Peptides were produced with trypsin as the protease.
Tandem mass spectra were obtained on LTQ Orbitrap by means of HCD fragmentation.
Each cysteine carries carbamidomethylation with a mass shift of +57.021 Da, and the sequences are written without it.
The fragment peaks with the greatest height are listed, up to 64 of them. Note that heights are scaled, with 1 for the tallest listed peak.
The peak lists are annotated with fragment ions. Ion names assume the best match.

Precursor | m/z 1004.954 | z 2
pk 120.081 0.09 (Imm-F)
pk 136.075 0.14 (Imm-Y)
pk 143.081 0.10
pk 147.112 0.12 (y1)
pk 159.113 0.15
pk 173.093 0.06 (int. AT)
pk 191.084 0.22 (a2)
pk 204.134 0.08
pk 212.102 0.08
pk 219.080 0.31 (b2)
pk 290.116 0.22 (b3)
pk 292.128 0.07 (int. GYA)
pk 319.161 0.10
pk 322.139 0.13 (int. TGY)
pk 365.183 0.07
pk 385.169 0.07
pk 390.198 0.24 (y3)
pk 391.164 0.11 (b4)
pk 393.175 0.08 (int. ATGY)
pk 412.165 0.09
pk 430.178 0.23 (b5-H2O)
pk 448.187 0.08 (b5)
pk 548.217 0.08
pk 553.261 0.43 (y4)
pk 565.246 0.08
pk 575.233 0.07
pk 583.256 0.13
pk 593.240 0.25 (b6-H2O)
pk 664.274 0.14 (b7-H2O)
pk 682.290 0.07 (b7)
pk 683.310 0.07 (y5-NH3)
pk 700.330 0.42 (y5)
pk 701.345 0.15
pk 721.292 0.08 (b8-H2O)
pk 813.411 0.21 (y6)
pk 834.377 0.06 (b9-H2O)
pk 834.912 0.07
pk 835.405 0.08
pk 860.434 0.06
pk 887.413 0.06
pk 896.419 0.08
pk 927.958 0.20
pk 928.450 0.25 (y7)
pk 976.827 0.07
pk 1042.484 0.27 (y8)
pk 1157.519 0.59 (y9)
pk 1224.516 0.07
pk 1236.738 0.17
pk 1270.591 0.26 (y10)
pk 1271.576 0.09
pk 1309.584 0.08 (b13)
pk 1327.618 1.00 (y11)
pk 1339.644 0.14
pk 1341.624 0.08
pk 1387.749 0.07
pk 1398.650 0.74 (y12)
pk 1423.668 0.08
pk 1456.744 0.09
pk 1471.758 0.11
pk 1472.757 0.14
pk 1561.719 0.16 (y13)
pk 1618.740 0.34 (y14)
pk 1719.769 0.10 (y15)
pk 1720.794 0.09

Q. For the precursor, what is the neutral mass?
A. Take the m/z, subtract 1.00728, multiply what remains by 2, and you get 2007.893 Da.

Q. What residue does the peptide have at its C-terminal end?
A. Lysine, written K.

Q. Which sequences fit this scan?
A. {"SMATGYAGLDNDLFYNEK": "99%"}

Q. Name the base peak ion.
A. For m/z 1327.618, the assignment is y11: the last 11 residues (GLDNDLFYNEK), charge 1+.